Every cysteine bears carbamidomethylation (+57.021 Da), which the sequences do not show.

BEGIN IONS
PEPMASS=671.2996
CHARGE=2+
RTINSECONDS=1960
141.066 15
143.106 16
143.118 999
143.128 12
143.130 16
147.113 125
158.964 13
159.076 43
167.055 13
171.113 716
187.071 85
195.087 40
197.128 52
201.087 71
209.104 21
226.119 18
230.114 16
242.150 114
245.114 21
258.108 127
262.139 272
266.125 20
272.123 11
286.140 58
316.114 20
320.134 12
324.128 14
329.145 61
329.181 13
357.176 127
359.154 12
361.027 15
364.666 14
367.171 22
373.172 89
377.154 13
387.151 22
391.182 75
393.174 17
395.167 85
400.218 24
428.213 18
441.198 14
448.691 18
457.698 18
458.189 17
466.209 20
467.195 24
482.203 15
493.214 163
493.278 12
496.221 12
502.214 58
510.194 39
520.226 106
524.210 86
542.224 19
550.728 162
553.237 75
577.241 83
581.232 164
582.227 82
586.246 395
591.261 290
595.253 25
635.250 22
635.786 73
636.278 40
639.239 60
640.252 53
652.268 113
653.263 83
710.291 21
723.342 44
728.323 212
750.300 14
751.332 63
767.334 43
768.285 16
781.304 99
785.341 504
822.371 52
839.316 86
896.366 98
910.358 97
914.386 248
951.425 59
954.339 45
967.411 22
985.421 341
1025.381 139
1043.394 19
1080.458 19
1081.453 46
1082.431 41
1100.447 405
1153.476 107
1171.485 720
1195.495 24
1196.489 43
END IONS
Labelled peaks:
ion	m/z
y1+ +K	147.113
y2+ +D	262.139
y3+ +E	391.182
y4+ +E	520.226
y5+ +A	591.261
y6+ +H	728.323
y6++	364.666
y7+ +G	785.341
y7++	393.174
y8+ +E	914.386
y8++	457.698
y9+ +A	985.421
y9++	493.214
y10+ +D	1100.447
y10++	550.728
y11+ +A	1171.485
y11++	586.246
y12++ +V	635.786
b2+ +AV	171.113
b3+ +A	242.150
b4+ +D	357.176
b5+ +A	428.213
b8+ +EGH	751.332
b9+ +A	822.371
b11+ +EE	1080.458
b12+ +D	1195.495
y2-NH3+	245.114
y3-H2O+	373.172
y4-H2O+	502.214
y7-H2O+	767.334
y8-H2O+	896.366
y8-H2O++	448.691
y9-H2O+	967.411
y10-H2O+	1082.431
y11-H2O+	1153.476
y11-H2O++	577.241
a2+	143.118
a4+	329.181
a5+	400.218
a8+	723.342
internal-AD-CO	159.076
internal-AD	187.071
internal-GH	195.087
internal-AE	201.087
internal-HA	209.104
internal-ADA	258.108
internal-GHA	266.125
internal-VAD	286.140
internal-DAE	316.114
internal-EGH	324.128
internal-ADAE	387.151
internal-AEGH	395.167
Putative peptide: AVADAEGHAEEDK
Reliability: secure, 99%
Alternatives: nothing close
Modifications: none
Precursor mass error: +0.2 ppm
Bond coverage: 12 of 12
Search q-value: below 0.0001

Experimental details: Enzymatic digestion was performed using trypsin. Fragmentation used: HCD.